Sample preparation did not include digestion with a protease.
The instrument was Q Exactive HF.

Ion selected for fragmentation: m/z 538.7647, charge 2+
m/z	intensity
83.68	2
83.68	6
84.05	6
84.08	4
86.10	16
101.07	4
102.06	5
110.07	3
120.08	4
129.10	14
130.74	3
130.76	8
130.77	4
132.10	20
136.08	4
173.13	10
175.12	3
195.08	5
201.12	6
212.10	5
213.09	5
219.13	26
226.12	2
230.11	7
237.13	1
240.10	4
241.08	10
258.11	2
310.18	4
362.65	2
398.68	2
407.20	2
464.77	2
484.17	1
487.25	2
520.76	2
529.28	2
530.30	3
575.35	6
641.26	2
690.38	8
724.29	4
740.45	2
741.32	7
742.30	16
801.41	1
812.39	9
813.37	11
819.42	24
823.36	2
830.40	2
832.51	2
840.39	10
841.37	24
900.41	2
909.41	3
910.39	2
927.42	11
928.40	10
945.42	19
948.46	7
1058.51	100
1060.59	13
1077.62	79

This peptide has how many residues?
9 residues long.

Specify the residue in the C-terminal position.
The residue is leucine or isoleucine (L/I).

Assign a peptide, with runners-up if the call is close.
QEEDRTVSL
Match confidence: high, 99%

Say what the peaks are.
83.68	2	n/a
83.68	6	n/a
84.05	6	E-18 immonium
84.08	4	n/a
86.10	16	L/I immonium
101.07	4	a1
102.06	5	E immonium
110.07	3	n/a
120.08	4	n/a
129.10	14	n/a
130.74	3	n/a
130.76	8	n/a
130.77	4	n/a
132.10	20	y1
136.08	4	n/a
173.13	10	n/a
175.12	3	n/a
195.08	5	n/a
201.12	6	y2-18
212.10	5	n/a
213.09	5	n/a
219.13	26	y2
226.12	2	n/a
230.11	7	a2
237.13	1	n/a
240.10	4	b2-18
241.08	10	b2-17
258.11	2	b2
310.18	4	n/a
362.65	2	n/a
398.68	2	n/a
407.20	2	n/a
464.77	2	n/a
484.17	1	b4-18
487.25	2	n/a
520.76	2	n/a
529.28	2	n/a
530.30	3	n/a
575.35	6	y5
641.26	2	b5-17
690.38	8	y6
724.29	4	n/a
740.45	2	n/a
741.32	7	b6-18
742.30	16	b6-17
801.41	1	y7-18
812.39	9	n/a
813.37	11	n/a
819.42	24	y7
823.36	2	n/a
830.40	2	n/a
832.51	2	n/a
840.39	10	b7-18
841.37	24	b7-17
900.41	2	n/a
909.41	3	n/a
910.39	2	n/a
927.42	11	b8-18
928.40	10	b8-17
945.42	19	b8
948.46	7	y8
1058.51	100	n/a
1060.59	13	n/a
1077.62	79	n/a